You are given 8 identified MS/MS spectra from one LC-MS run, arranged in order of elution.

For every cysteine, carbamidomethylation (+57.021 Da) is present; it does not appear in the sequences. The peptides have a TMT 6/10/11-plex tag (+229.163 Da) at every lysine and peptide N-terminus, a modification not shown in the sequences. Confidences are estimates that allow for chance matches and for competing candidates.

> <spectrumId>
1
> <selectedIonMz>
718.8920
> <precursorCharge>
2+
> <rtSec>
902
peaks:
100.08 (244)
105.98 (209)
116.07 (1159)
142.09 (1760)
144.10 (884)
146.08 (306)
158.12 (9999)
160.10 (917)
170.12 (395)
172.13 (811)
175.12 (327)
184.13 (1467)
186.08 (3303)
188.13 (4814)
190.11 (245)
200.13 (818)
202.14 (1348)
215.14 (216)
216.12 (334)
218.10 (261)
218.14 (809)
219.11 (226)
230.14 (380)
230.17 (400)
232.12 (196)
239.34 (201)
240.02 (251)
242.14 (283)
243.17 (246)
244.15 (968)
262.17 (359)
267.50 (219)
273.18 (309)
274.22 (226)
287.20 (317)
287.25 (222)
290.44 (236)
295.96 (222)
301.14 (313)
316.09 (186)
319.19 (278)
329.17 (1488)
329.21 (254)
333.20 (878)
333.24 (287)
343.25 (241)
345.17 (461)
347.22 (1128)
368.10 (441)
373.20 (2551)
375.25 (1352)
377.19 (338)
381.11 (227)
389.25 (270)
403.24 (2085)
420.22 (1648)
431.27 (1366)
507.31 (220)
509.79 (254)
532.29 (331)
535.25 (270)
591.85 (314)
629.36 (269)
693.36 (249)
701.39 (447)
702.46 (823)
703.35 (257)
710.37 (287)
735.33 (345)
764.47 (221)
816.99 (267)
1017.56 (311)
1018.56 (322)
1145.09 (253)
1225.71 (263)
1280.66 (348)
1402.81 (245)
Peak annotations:
* 175.12 = y1+ +R
* 420.22 = y4+ +GST
* 535.25 = y5+ +D
* 735.33 = y7+ +AE
* 702.46 = b2+ +KD
* 1017.56 = b5+ +AED
* 710.37 = parent-NH3++
* 230.17 = tag ion
* 1018.56 = b5+ M+1
Possible peptides:
* KDAEDGSTR [0.90]
Modified residues: only the fixed ones
Precursor mass error: +1.5 ppm
Cleavages seen: 4 of 8
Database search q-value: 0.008
Taxon: Mus musculus
Measured neutral mass: 1435.769 Da
Residues the ladder does not order: K1-D2, A3-E4, G6-T8

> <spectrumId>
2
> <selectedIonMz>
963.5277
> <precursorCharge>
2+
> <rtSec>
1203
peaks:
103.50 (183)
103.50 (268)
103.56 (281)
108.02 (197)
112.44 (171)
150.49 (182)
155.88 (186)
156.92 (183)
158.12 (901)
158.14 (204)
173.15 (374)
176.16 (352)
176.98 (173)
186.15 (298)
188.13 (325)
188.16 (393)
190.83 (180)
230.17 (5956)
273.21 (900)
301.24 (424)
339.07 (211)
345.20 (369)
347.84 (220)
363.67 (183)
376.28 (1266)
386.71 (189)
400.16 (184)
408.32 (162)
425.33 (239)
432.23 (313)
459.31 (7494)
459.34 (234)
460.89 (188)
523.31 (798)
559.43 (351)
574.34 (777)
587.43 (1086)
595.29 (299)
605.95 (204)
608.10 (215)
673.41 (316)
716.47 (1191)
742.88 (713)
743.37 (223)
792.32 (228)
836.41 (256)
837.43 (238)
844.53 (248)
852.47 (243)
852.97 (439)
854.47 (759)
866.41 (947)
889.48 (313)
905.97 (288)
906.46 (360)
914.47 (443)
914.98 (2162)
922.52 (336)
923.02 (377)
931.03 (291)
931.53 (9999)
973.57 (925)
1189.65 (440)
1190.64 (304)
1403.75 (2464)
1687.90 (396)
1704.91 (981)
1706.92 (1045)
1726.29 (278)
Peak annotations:
* 376.28 = y1+ +K
* 523.31 = y2+ +M(+15.99)
* 587.43 = b1+ +K
* 716.47 = b2+ +E
* 844.53 = b3+ +Q
* 973.57 = b4+ +E
* 1189.65 = b6+ +SE
* 1403.75 = b8+ +VD
* 459.31 = y2-CH4SO+
* 574.34 = y3-CH4SO+
* 673.41 = y4-CH4SO+
* 889.48 = y6-CH4SO+
* 559.43 = a1+
* 931.53 = parent-CH4SO++
* 230.17 = tag ion
Possible peptides:
* KEQESEVDM(+15.99)K [0.99]
Modified residues: oxidation on M9
Precursor mass error: +1.3 ppm
Cleavages seen: 7 of 9
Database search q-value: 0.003
Taxon: Mus musculus
Measured neutral mass: 1925.041 Da
Residues the ladder does not order: S5-E6, V7-D8

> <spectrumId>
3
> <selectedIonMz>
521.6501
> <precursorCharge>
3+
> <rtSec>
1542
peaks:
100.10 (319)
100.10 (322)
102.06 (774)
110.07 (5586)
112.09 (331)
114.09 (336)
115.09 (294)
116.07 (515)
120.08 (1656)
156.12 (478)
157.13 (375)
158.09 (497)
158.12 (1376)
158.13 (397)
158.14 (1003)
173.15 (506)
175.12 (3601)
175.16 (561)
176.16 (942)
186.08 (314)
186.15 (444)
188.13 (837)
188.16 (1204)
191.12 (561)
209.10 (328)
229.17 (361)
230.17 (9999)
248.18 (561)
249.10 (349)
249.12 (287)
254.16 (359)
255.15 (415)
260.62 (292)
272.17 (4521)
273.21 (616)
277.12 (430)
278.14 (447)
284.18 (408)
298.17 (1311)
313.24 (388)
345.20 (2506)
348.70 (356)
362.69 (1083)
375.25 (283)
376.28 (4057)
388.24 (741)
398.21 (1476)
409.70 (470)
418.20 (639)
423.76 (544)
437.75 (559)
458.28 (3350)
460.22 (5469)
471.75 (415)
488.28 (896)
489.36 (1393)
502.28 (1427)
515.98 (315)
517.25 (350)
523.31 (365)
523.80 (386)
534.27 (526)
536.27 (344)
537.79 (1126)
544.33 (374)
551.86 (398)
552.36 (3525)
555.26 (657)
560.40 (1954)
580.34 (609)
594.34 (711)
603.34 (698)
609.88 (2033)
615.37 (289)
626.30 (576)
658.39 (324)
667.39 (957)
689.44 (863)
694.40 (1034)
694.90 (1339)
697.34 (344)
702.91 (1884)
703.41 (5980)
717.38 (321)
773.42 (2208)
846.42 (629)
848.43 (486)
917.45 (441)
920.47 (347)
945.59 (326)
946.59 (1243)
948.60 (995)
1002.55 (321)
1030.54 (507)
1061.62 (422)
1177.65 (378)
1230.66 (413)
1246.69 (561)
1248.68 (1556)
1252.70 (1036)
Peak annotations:
* 376.28 = y1+ +K
* 489.36 = y2+ +L
* 560.40 = y3+ +A
* 689.44 = y4+ +E
* 552.36 = y6++ +GK
* 609.88 = y7++ +D
* 345.20 = b1+ +D
* 460.22 = b2+ +D
* 517.25 = b3+ +G
* 437.75 = b4++ +K
* 502.28 = b5++ +E
* 537.79 = b6++ +A
* 594.34 = b7++ +L
* 544.33 = GKE internal
* 615.37 = GKEA internal
* 102.06 = imm(E)
* 230.17 = tag ion
Possible peptides:
* DDGKEALK [0.99]
Modified residues: only the fixed ones
Precursor mass error: +0.0 ppm
Cleavages seen: 7 of 7
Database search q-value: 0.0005
Taxon: Mus musculus
Measured neutral mass: 1561.928 Da
Residues the ladder does not order: none

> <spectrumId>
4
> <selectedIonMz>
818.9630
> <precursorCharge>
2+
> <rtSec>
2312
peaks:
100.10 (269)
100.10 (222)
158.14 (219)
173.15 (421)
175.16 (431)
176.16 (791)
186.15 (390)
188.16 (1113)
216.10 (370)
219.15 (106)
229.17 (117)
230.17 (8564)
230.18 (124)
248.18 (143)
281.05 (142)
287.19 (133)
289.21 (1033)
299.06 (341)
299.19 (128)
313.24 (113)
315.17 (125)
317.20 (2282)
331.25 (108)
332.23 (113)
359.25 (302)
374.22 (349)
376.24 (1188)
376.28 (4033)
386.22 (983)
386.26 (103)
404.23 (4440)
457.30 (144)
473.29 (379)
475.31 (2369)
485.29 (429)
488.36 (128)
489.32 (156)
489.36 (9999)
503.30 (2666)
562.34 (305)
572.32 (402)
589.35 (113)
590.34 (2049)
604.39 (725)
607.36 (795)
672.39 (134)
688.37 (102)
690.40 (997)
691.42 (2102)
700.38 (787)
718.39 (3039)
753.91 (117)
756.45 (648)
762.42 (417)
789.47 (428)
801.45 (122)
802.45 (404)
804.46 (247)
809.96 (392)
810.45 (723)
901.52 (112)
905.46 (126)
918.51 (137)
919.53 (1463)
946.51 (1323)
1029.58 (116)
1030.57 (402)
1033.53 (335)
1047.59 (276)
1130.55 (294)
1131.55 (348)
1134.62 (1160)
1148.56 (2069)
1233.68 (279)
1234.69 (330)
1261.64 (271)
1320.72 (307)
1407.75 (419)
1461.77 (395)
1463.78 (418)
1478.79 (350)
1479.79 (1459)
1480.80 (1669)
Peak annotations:
* 376.28 = y1+ +K
* 489.36 = y2+ +L
* 604.39 = y3+ +D
* 691.42 = y4+ +S
* 919.53 = y6+ +VE
* 1047.59 = y7+ +Q
* 1134.62 = y8+ +S
* 1233.68 = y9+ +V
* 1320.72 = y10+ +S
* 317.20 = b1+ +S
* 404.23 = b2+ +S
* 503.30 = b3+ +V
* 590.34 = b4+ +S
* 718.39 = b5+ +Q
* 946.51 = b7+ +VE
* 1033.53 = b8+ +S
* 1148.56 = b9+ +D
* 1261.64 = b10+ +L
* 359.25 = y1-NH3+
* 802.45 = y5-H2O+
* 901.52 = y6-H2O+
* 1029.58 = y7-H2O+
* 1030.57 = y7-NH3+
* 386.22 = b2-H2O+
* 485.29 = b3-H2O+
* 572.32 = b4-H2O+
* 700.38 = b5-H2O+
* 1130.55 = b9-H2O+
* 289.21 = a1+
* 376.24 = a2+
* 475.31 = a3+
* 562.34 = a4+
* 690.40 = a5+
* 918.51 = a7+
* 809.96 = parent-H2O++
* 810.45 = parent-NH3++
* 216.10 = SQ internal
* 315.17 = VSQ internal
* 230.17 = tag ion
* 1131.55 = b9-H2O+ M+1
* 1234.69 = y9+ M+1
Possible peptides:
* SSVSQVESDLK [0.99]
Modified residues: only the fixed ones
Precursor mass error: +1.8 ppm
Cleavages seen: 9 of 10
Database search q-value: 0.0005
Taxon: Mus musculus
Measured neutral mass: 1635.911 Da
Residues the ladder does not order: V6-E7

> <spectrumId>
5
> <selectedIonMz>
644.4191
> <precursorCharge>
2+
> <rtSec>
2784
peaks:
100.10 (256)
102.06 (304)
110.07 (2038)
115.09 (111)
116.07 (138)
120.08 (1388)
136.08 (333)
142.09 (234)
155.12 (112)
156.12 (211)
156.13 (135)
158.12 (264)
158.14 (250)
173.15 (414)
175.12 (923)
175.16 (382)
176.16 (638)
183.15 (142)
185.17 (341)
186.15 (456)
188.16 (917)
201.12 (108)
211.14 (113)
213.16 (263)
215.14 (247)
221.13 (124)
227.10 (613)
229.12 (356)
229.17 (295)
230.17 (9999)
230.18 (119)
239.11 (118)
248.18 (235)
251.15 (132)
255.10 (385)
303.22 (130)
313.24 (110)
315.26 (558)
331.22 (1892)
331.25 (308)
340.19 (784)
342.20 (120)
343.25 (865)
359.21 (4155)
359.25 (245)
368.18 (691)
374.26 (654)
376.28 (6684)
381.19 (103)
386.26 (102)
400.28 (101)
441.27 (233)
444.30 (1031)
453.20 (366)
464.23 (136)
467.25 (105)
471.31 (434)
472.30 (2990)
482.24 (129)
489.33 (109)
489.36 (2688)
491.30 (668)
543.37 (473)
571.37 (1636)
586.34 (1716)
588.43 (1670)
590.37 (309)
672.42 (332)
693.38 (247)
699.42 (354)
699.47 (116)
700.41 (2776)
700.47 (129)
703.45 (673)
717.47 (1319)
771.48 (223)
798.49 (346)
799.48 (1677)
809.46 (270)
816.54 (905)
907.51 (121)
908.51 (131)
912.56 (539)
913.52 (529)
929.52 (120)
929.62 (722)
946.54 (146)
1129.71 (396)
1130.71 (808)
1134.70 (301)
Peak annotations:
* 376.28 = y1+ +K
* 489.36 = y2+ +L
* 588.43 = y3+ +V
* 717.47 = y4+ +E
* 816.54 = y5+ +V
* 929.62 = y6+ +L
* 359.21 = b1+ +E
* 472.30 = b2+ +L
* 571.37 = b3+ +V
* 700.41 = b4+ +E
* 799.48 = b5+ +V
* 912.56 = b6+ +L
* 359.25 = y1-NH3+
* 331.22 = a1+
* 444.30 = a2+
* 543.37 = a3+
* 672.42 = a4+
* 771.48 = a5+
* 185.17 = LV-CO internal
* 201.12 = VE-CO internal
* 213.16 = LV internal
* 229.12 = VE internal
* 342.20 = LVE internal
* 441.27 = LVEV internal
* 102.06 = imm(E)
* 230.17 = tag ion
Possible peptides:
* ELVEVLK [0.90]
* ELVEVIK [0.05]
The I/L forms fit the peaks equally well.
Modified residues: only the fixed ones
Precursor mass error: +1.6 ppm
Cleavages seen: 6 of 6
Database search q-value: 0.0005
Measured neutral mass: 1286.824 Da
Residues the ladder does not order: none
Looks chimeric with: LQDLVDK, charge 2, m/z 644.90; its peaks: b2+ 471.31, y2+ 491.30, b3+ 586.34, y3+ 590.37, b4+ 699.42, y4+ 703.45, b5+ 798.49, b6+ 913.52, y6+ 946.54

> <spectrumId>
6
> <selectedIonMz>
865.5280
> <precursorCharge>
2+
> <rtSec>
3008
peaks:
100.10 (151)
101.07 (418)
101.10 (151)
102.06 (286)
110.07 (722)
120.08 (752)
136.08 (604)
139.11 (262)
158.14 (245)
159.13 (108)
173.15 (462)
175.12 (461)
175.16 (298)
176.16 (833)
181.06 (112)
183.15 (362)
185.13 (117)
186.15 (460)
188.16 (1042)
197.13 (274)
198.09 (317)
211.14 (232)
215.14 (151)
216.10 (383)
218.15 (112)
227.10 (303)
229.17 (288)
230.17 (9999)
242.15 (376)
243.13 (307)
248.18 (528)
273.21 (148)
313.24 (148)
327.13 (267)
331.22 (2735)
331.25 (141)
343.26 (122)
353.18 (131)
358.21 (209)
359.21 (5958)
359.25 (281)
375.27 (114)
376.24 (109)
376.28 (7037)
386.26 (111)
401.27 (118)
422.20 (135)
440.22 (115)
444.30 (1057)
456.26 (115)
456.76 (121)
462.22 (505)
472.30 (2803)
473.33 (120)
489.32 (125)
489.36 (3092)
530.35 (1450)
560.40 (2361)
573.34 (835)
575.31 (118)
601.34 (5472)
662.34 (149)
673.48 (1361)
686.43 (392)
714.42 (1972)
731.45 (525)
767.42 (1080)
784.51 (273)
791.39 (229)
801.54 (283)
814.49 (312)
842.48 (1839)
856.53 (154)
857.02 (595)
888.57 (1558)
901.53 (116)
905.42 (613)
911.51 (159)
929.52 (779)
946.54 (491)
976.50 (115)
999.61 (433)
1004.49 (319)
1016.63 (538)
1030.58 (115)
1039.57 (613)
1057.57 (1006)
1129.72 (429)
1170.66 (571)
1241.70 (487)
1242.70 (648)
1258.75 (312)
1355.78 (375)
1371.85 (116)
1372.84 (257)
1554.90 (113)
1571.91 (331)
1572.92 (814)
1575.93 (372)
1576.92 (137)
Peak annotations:
* 376.28 = y1+ +K
* 489.36 = y2+ +I
* 444.30 = y5++ +REI
* 1016.63 = y6+ +E
* 1129.72 = y7+ +I
* 1258.75 = y8+ +E
* 343.26 = b1+ +I
* 472.30 = b2+ +E
* 601.34 = b3+ +E
* 714.42 = b4+ +I
* 1241.70 = b8+
* 359.25 = y1-NH3+
* 999.61 = y6-NH3+
* 573.34 = a3+
* 686.43 = a4+
* 856.53 = parent-H2O++
* 857.02 = parent-NH3++
* 102.06 = imm(E)
* 230.17 = tag ion
* 1242.70 = b8+ M+1
Possible peptides:
* IEEIEREIIK [0.99]
Modified residues: only the fixed ones
Precursor mass error: +1.3 ppm
Cleavages seen: 7 of 9
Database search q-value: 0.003
Taxon: Mus musculus
Measured neutral mass: 1729.041 Da
Residues the ladder does not order: R6-I8

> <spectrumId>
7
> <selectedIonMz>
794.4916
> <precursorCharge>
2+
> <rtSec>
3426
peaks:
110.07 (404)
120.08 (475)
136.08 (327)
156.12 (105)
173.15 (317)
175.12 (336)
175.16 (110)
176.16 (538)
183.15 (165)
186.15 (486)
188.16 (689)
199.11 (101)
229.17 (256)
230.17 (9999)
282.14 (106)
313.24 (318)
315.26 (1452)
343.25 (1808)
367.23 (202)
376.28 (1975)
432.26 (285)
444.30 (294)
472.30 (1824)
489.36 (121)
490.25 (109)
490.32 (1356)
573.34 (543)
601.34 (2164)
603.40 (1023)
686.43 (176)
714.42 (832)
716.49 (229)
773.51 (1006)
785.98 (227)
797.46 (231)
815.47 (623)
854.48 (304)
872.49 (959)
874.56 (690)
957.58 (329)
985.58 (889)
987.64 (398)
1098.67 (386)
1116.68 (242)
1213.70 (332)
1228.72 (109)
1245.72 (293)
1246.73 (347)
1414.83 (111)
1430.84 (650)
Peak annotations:
* 376.28 = y1+ +K
* 490.32 = y2+ +N
* 603.40 = y3+ +L
* 716.49 = y4+ +L
* 773.51 = y5+ +G
* 874.56 = y6+ +T
* 987.64 = y7+ +L
* 1116.68 = y8+ +E
* 1245.72 = y9+ +E
* 343.25 = b1+ +I
* 472.30 = b2+ +E
* 601.34 = b3+ +E
* 714.42 = b4+ +L
* 815.47 = b5+ +T
* 872.49 = b6+ +G
* 985.58 = b7+ +L
* 1098.67 = b8+ +L
* 797.46 = b5-H2O+
* 854.48 = b6-H2O+
* 315.26 = a1+
* 444.30 = a2+
* 573.34 = a3+
* 686.43 = a4+
* 957.58 = a7+
* 785.98 = parent-NH3++
* 230.17 = tag ion
* 1246.73 = y9+ M+1
Possible peptides:
* IEELTGLLNK [0.99]
Modified residues: only the fixed ones
Precursor mass error: +2.4 ppm
Cleavages seen: 9 of 9
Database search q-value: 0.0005
Taxon: Mus musculus
Measured neutral mass: 1586.969 Da
Residues the ladder does not order: none

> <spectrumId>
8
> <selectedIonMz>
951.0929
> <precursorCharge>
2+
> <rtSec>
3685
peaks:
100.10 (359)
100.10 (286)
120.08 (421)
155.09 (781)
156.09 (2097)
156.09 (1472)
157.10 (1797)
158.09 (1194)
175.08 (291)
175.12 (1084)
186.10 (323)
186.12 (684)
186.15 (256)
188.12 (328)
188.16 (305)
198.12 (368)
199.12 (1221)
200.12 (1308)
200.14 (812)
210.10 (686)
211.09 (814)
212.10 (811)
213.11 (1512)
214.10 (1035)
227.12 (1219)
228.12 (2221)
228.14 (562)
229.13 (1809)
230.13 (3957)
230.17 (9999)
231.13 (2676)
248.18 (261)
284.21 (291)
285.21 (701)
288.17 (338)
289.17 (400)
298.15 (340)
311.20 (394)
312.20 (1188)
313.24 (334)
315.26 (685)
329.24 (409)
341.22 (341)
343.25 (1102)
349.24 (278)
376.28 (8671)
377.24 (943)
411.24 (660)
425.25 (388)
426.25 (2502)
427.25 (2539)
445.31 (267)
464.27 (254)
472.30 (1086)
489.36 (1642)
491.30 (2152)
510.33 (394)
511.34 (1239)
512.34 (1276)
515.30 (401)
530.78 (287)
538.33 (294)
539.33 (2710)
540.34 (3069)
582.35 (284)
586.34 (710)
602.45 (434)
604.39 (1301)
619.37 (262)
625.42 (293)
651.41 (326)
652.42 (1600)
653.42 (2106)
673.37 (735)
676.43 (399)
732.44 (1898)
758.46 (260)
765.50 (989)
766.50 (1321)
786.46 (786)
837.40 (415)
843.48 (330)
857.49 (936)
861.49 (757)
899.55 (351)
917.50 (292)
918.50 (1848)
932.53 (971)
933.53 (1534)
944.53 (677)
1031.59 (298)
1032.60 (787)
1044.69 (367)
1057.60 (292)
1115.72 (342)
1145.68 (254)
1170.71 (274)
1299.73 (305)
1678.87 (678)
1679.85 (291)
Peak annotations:
* 376.28 = y1+ +K
* 489.36 = y2+ +L
* 602.45 = y3+ +L
* 1044.69 = y7+
* 1115.72 = y8+ +A
* 343.25 = b1+ +I
* 472.30 = b2+ +E
* 586.34 = b3+ +N
* 673.37 = b4+ +S
* 786.46 = b5+ +L
* 857.49 = b6+ +A
* 944.53 = b7+ +S
* 1057.60 = b8+ +L
* 1170.71 = b9+ +L
* 1299.73 = b10+ +E
* 315.26 = a1+
* 758.46 = a5+
* 230.17 = tag ion
Possible peptides:
* IENSLASLLELLK [0.99]
Modified residues: only the fixed ones
Precursor mass error: +3.3 ppm
Cleavages seen: 12 of 12
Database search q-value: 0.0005
Taxon: Mus musculus
Measured neutral mass: 1900.171 Da
Residues the ladder does not order: none

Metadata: In terms of species, the sample is from Mus musculus. Digestion of the proteins employed trypsin. Data were collected with HCD fragmentation on Q Exactive.